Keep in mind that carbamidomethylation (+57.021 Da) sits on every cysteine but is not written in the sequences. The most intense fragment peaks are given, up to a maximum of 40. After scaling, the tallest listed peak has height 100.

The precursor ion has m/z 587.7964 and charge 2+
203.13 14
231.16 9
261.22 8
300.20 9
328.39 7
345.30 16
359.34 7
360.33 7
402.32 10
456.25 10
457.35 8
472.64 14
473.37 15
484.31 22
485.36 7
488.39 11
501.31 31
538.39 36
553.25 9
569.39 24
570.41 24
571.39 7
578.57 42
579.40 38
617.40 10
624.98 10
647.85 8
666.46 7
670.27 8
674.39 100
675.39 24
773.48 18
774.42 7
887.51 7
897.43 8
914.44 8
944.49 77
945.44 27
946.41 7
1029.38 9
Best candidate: VMGNVGEQVNK - 99%
Elemental formula: C48H83N15O17S
Bonds covered: 9 of 10
Observed mass: 1173.578 Da
Marked peaks: 203.13 -> a2; 231.16 -> b2; 261.22 -> y2; 300.20 -> y5-18(2+); 360.33 -> y3; 402.32 -> b4; 484.31 -> b5-17; 485.36 -> b5-17 M+1; 488.39 -> y4; 501.31 -> b5; 538.39 -> y10(2+); 578.57 -> prec-18(2+); 617.40 -> y5; 670.27 -> b7-17; 674.39 -> y6; 675.39 -> y6 M+1; 773.48 -> y7; 774.42 -> y7 M+1; 887.51 -> y8; 897.43 -> b9-17; 914.44 -> b9; 944.49 -> y9; 945.44 -> y9 M+1

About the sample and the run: The biological material was derived from Magallana gigas. Conditions of this sample: material: gill mitochondria; extract: phosphoprotein-enriched mitochondrial proteins. Digest: trypsin. MS2 resolution: low (0.5 m/z tolerance).